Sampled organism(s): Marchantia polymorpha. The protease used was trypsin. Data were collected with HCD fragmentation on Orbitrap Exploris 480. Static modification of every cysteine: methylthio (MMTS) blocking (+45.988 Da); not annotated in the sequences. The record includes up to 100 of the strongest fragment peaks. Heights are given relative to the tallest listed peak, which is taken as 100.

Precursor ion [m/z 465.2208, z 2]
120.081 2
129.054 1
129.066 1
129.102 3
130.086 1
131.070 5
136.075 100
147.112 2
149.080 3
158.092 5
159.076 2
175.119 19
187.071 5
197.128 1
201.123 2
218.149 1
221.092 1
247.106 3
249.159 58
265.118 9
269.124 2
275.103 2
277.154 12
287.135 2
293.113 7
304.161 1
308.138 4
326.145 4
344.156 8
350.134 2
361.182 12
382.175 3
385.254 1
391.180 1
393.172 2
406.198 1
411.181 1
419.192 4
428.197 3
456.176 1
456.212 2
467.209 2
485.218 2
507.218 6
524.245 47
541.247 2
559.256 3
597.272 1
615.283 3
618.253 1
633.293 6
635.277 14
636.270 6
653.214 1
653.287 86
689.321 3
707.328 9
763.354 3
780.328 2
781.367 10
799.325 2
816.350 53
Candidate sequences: {"LYEYGER": "99%"}
Modifications: none
Calculated monoisotopic mass: 928.4290 Da
Backbone bonds with an ion: 6 of 6
Precursor neutral mass: 928.427 Da
Marked peaks: y1 at 175.119; y2 at 304.161; y3 at 361.182; y4 at 524.245; y5 at 653.287; y6 at 816.350; b2 at 277.154; b3 at 406.198; y1-NH3 at 158.092; y2-NH3 at 287.135; y3-NH3 at 344.156; y4-NH3 at 507.218; y5-H2O at 635.277; y6-NH3 at 799.325; a2 at 249.159; p-H2O 2+ at 456.212; int GE-CO at 159.076; int GE at 187.071; int YG at 221.092; int YE-CO at 265.118; int YE-H2O at 275.103; int YE at 293.113; int EYG at 350.134; int YEY at 456.176; immonium Y at 136.075